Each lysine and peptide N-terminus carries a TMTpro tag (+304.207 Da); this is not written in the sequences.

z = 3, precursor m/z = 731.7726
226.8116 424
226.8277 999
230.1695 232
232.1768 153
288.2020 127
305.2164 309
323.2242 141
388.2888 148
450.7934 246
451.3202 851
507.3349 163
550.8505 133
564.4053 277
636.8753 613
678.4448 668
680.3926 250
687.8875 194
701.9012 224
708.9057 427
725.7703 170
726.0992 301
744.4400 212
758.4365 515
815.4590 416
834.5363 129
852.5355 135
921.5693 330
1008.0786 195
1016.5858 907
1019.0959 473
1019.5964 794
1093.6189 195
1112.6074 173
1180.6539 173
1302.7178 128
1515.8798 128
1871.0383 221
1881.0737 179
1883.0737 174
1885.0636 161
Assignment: KYLSGDSGVNIK
Assignment confidence: 0.99
Modified residues: only the fixed ones
Molecular formula: C80[13C]21H168N18[15N]6O28
Monoisotopic mass: 2192.2987 Da
Matched intensity: 50%
Backbone bonds with an ion: 9 of 11
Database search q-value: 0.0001
Source protein: Uncharacterized protein (Bd2680, Q6MJT8)
Protein's organism: Bdellovibrio bacteriovorus
Neutral mass: 2192.296 Da
Order not fixed by the main ion series: K1-Y2, G5-D6
Peak assignments:
y1+ 451.3202
y2+ 564.4053
y3+ 678.4448
y5+ 834.5363
y6+ 921.5693
y8+ 1093.6189
y9+ 1180.6539
b2++ 450.7934
b3++ 507.3349
b4++ 550.8505
b6++ 636.8753
b7++ 680.3926
b8++ 708.9057
b9+ 1515.8798
b9++ 758.4365
b10++ 815.4590
precursor-H2O+++ 725.7703
precursor-NH3+++ 726.0992
intact tag 305.2164

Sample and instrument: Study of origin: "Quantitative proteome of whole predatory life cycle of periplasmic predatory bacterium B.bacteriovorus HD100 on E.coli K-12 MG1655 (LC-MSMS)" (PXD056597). The biological source of the sample is Bdellovibrio bacteriovorus HD100. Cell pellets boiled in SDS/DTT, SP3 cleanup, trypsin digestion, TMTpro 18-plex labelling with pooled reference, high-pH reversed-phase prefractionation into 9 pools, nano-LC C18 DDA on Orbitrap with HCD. Peptides were produced with trypsin as the protease. The mass spectrometer used for acquisition was Orbitrap Fusion Lumos.